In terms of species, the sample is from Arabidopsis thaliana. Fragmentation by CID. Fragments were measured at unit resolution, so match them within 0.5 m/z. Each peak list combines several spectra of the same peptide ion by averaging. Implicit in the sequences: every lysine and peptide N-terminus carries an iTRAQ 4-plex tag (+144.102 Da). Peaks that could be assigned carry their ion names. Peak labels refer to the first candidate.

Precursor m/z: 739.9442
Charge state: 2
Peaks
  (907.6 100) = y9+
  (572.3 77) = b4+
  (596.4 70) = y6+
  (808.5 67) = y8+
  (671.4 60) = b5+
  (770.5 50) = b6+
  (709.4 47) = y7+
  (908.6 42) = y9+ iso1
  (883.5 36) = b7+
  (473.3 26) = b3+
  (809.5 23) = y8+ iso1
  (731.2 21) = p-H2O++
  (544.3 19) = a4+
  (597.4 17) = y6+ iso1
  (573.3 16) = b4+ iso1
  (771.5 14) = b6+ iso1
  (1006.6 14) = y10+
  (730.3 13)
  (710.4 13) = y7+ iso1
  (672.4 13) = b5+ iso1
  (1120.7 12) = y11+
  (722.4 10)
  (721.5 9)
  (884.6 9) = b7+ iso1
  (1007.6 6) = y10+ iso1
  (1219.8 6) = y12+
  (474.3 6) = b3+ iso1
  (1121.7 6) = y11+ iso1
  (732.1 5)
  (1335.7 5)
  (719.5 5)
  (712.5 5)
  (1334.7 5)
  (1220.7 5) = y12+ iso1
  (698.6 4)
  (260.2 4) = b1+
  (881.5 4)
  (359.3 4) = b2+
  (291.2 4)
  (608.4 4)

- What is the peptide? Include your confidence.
  DVNVVVIPAGVPR [very high]